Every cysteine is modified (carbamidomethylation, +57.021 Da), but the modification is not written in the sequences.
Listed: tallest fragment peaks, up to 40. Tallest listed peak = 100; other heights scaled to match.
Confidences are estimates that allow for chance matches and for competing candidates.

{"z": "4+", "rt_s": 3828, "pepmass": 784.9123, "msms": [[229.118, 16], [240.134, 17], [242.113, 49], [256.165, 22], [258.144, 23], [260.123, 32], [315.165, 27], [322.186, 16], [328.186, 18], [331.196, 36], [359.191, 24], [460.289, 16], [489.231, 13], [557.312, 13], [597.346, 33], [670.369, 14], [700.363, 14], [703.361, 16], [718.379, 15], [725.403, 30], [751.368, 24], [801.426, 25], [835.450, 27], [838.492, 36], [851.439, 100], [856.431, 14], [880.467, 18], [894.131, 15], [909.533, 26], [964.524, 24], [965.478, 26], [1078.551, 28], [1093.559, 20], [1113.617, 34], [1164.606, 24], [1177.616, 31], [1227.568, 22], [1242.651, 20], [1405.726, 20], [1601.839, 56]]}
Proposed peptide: TTGVVLDVGEGVTHAVPVYEGFALQHSVVR
Conf.: highly likely, 90%
Modified residues: none; Chemical formula: C141H222N38O43; Error: -4.8 ppm; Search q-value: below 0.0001; Protein match: Actin (PTTT1_LOCUS43983, A0A8J9T465); Residues: 62-91; Protein's organism: Phaeodactylum tricornutum; Observed mass: 3135.620 Da
Assigned peaks: 1601.84 (y(14)+), 242.11 (b(3)-H2O+), 838.49 (y(7)+), 331.20 (a(4)+), 1113.62 (y(10)+), 597.35 (y(5)+), 260.12 (b(3)+), 725.40 (y(6)+), 909.53 (y(8)+), 801.43 (y(14)++), 359.19 (b(4)+), 258.14 (int TGV), 256.17 (int GVV), 1242.65 (y(11)+), 1405.73 (y(12)+), 328.19 (int VLD), 240.13 (int TGV-H2O), 460.29 (y(4)+), 229.12 (int LD), 703.36 (y(12)++), 557.31 (y(10)++), 489.23 (int PVYE)

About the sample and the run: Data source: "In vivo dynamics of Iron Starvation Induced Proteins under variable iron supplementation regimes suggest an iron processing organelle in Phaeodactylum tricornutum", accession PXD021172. The sample analysed here came from Phaeodactylum tricornutum. The sample: material: cells. Protease used: trypsin. Instrument for these spectra: Q Exactive Plus.